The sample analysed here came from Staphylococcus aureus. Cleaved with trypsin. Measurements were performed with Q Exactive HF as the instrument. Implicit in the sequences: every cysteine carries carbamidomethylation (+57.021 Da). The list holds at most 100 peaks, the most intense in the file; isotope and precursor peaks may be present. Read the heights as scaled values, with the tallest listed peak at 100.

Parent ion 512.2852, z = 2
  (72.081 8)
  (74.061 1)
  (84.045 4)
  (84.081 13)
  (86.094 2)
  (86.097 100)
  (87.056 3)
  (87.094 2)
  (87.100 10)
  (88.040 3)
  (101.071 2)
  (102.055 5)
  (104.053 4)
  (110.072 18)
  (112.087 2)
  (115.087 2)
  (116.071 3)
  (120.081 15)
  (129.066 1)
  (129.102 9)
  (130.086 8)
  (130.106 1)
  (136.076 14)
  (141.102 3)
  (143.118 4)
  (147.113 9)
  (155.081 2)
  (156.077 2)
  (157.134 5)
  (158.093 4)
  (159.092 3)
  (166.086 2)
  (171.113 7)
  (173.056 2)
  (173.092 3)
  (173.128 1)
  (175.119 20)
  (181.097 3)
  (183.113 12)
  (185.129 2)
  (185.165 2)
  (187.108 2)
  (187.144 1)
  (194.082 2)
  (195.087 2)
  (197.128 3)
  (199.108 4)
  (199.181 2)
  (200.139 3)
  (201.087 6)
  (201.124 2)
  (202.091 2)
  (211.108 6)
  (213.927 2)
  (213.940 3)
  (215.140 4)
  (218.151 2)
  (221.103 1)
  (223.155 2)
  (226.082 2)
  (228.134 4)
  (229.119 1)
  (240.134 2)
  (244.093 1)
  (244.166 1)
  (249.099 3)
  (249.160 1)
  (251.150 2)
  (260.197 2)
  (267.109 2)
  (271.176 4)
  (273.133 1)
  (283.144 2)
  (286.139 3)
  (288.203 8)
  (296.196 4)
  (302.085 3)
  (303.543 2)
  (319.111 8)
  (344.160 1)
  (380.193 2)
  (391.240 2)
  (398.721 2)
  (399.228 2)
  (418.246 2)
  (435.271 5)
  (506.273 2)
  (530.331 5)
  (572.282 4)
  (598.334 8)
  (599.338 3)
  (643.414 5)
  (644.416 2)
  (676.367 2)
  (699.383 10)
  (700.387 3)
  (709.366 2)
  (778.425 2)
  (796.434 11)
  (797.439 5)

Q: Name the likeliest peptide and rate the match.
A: LNPTYFIR
ID confidence: 0.99

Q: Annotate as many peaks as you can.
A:
- imm(T), 74.061
- imm(L/I), 86.097
- imm(N), 87.056
- imm(L/I)+i, 87.100
- imm(R-17), 112.087
- imm(F), 120.081
- imm(Y), 136.076
- y1-17, 158.093
- internal PT-28, 171.113
- y1, 175.119
- internal PT-18, 181.097
- internal PT, 199.108
- a2, 200.139
- b2-17, 211.108
- b2, 228.134
- y2-17, 271.176
- y2, 288.203
- y6(2+), 398.721
- y3-17, 418.246
- y3, 435.271
- y4, 598.334
- y4+i, 599.338
- y5, 699.383
- y5+i, 700.387
- y6-18, 778.425
- y6, 796.434
- y6+i, 797.439